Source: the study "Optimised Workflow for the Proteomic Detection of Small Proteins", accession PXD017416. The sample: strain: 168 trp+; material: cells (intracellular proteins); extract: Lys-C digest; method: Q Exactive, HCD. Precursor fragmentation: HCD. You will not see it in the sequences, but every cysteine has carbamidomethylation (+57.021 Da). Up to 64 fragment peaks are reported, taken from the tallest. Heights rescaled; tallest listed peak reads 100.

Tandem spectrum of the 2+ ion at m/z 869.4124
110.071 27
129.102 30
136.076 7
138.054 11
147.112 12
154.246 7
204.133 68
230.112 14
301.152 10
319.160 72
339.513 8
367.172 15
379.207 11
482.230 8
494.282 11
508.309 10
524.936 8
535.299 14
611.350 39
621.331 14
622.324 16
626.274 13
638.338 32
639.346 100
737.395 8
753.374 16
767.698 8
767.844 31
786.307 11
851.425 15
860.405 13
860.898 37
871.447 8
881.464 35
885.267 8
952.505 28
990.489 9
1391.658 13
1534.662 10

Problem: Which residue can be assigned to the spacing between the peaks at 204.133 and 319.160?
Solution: The gap amounts to 115.027; the matching residue is asparagine (N) with deamidation at residue mass 115.027.

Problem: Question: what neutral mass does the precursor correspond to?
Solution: Result 1736.810 Da; calc: (m/z − 1.00728) × 2.

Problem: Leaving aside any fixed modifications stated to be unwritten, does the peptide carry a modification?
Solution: The answer is yes: deamidation on N13.

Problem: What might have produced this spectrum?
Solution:
  LSHRVCKACGSYN[Deamidated]GK | 99%

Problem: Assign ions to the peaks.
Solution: 110.071 is Imm-H, 129.102 is y1-H2O, 136.076 is Imm-Y, 147.112 is y1, 204.133 is y2, 319.160 is y3, 482.230 is y4, 494.282 is b4, 626.274 is y6, 753.374 is b6, 767.844 is b13(2+), 786.307 is y7, 860.405 is parent-H2O(2+), 860.898 is parent-NH3(2+), 881.464 is b7, 952.505 is b8, 1534.662 is b13

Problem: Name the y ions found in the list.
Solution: y1, y2, y3, y4, y6 and y7.

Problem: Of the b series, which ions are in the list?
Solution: b4, b6, b7, b8 and b13.

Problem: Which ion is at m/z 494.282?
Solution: That peak, m/z 494.282, is b4: the first 4 residues (LSHR), charge 1+.